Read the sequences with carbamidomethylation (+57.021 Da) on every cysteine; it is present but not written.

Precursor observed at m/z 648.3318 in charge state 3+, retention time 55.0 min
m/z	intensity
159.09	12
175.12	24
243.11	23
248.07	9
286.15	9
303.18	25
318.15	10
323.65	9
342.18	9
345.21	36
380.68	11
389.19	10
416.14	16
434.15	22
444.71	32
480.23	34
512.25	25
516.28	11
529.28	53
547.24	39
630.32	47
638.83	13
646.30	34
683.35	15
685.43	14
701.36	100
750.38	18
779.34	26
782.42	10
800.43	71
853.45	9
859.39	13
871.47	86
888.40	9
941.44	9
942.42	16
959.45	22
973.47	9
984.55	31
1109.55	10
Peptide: CSWLVNQALAVATPEQR
Certainty: high
Chemical formula: C84H135N25O26S
Matched intensity: 74%
Bond coverage: 13 of 16
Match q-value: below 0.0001
Protein: Farnesyl pyrophosphate synthase ERG20 (ERG20, V6RG22)
Order not shown by the fragments: C1-S2, N6-Q7, P14-E15
Peak labels: {"imm(W)": 159.09, "y1": 175.12, "internal-NQ": 243.11, "b2": 248.07, "y2-NH3": 286.15, "y2": 303.18, "y6-H2O++": 342.18, "b3-H2O": 416.14, "b3": 434.15, "y4-NH3": 512.25, "y4": 529.28, "b4": 547.24, "y5": 630.32, "b5": 646.30, "y6-H2O": 683.35, "y6": 701.36, "y7-H2O": 782.42, "y7": 800.43, "y8-H2O": 853.45, "y8": 871.47, "b7": 888.40, "b8-H2O": 941.44, "b8-NH3": 942.42, "b8": 959.45, "y9": 984.55}

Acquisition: Species of origin: Fusarium graminearum. Experimental condition: extract: stress granule-enriched fraction. Protease: trypsin. Acquired on Q Exactive.